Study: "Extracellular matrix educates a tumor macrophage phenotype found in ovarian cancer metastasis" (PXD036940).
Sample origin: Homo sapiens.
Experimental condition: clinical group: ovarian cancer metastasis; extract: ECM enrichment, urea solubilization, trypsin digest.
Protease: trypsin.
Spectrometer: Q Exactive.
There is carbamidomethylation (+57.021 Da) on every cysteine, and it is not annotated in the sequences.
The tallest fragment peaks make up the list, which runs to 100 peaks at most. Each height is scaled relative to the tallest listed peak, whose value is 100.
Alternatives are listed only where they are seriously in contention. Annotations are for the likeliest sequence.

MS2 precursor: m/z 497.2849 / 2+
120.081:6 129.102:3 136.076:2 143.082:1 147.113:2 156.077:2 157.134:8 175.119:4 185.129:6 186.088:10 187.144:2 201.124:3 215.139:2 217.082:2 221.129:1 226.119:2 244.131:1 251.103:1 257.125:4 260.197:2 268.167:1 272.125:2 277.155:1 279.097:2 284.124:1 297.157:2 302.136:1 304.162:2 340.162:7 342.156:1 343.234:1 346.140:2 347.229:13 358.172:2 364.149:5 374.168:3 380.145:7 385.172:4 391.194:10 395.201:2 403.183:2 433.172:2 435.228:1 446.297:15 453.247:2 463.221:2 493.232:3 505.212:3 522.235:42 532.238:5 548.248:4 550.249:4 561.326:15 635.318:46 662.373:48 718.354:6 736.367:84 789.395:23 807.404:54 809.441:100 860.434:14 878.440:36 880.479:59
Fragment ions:
  809.441 y7
  880.479 y8
  662.373 y6
  561.326 y5
  446.297 y4
  347.229 y3
  157.134 a2
  185.129 b2
  120.081 immonium F
  364.149 internal FTD
  129.102 y1-H2O
  403.183 internal TDVS
  215.139 y4-NH3²⁺
  147.113 y1
  260.197 y2
  346.140 internal FTD-H2O
  463.221 internal FTDV
  284.124 internal DVS-H2O
  302.136 internal DVS
Putative peptide: LAFTDVSIK (confidence 0.99)
Theoretical neutral mass: 992.5542 Da
Intensity explained: 42%
Protein: Interferon-induced GTP-binding protein Mx1 (MX1, P20591)
Observed mass: 992.555 Da